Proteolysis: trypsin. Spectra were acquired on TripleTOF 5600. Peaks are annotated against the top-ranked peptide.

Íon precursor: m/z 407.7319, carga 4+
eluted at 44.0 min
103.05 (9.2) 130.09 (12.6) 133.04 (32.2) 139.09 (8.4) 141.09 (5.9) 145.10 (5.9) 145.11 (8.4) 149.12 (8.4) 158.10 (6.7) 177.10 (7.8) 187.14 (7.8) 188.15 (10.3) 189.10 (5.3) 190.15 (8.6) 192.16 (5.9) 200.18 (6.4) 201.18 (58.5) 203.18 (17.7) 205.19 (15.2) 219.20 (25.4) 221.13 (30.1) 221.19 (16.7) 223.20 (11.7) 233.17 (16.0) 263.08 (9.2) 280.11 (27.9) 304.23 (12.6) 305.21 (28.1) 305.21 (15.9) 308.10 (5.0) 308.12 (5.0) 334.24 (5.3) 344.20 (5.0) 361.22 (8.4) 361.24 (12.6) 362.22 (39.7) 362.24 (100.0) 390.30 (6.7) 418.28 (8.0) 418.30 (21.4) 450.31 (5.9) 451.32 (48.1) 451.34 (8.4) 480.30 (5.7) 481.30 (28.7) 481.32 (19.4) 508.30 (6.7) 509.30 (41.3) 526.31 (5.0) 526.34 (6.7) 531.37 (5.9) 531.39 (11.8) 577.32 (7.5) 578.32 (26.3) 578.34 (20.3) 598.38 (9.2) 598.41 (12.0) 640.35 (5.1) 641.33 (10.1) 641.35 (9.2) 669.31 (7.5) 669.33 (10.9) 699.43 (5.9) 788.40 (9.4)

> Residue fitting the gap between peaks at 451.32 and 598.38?
Measured gap 147.06 versus residue mass 147.07: a match to phenylalanine (F).

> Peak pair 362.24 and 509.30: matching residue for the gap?
Between the peaks lies a gap of 147.06, matching phenylalanine (F), for which the residue mass is 147.07.

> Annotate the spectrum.
133.04 C(cam) immonium; 305.21 intact tag; 334.24 a1; 362.24 b1; 451.32 y1; 480.30 y5^2+; 481.30 a2; 509.30 b2; 598.38 y2; 641.33 a3; 669.33 b3; 699.43 y3

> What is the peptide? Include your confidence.
1. [iTRAQ8plex]-GFC[Carbamidomethyl]FITFK[iTRAQ8plex] - confident